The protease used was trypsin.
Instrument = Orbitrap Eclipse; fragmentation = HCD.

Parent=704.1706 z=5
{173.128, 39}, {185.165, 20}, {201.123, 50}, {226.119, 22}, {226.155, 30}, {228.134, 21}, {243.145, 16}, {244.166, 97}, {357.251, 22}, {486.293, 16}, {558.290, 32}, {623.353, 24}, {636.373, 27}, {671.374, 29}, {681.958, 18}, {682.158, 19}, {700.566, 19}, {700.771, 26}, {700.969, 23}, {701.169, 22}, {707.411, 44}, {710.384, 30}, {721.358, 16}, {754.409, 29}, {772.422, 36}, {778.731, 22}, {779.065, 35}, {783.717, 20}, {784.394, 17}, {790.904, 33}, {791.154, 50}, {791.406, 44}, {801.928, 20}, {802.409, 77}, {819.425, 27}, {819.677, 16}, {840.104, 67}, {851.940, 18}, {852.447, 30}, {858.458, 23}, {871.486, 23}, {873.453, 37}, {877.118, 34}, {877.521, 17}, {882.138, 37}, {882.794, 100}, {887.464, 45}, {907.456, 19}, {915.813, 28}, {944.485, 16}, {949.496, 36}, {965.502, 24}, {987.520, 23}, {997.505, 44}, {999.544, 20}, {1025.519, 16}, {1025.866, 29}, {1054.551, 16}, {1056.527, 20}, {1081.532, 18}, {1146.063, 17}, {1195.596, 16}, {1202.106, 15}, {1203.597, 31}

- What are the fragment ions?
  y23+++ (882.79); y2 (244.17); y21+++ (802.41); y22+++ (840.10); b2 (201.12); y9-H2O (997.51); a2 (173.13); b24+++ (882.14); y7 (873.45); y25+++ (949.50); b7 (772.42); y20+++ isotope (779.07); b5 (558.29); y6 (710.38); y2-H2O (226.16); b7-H2O (754.41); b6 (671.37); y24+++ (915.81); p-NH3^5 (700.77); y5 (623.35); b26+++ (965.50); b8 (871.49); b23+++ (858.46); p-NH3^5 isotope (700.97); y3 (357.25); p-NH3^5 2nd isotope (701.17); y20+++ (778.73); int. VQ (228.13); b9 (999.54); p-H2O^5 (700.57); y8 (944.49); int. NK (243.15); y4 (486.29)

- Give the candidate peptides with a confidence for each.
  {"LSNKDITVQIAYARIEGDRVVC[+57.0215]AAYSHELPK": 0.99}

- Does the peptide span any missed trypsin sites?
  It contains 3, located after K4, R14 and R19.